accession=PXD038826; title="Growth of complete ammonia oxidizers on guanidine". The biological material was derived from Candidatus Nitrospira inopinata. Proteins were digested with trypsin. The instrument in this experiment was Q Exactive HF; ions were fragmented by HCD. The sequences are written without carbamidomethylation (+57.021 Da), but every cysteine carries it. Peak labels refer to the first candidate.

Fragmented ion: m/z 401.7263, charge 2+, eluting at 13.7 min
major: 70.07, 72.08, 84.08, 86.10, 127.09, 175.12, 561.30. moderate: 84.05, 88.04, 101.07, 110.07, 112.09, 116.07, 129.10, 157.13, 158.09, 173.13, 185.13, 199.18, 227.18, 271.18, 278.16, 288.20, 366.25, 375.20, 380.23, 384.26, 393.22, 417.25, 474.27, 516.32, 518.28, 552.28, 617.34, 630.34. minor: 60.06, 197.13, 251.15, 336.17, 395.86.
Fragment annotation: y1 = 175.12, y3 = 375.20, y4 = 474.27, y5 = 561.30, y1-17 = 158.09, a2 = 101.07, precursor-17(2+) = 393.22, int AI-28 = 157.13, int AI = 185.13, V immonium = 72.08, E-18 immonium = 84.05, L/I immonium = 86.10, R-17 immonium = 112.09
Possible peptides:
#1 GAISVAER | 0.95
Modified residues: none; Molecular formula: C33H59N11O12; From protein: Glycine--tRNA ligase alpha subunit (glyQ, A0A0S4KVG9); Protein positions: 253-260; Organism: Candidatus Nitrospira; Measured neutral mass: 801.438 Da; Order taken from the database: G1-I3, A6-E7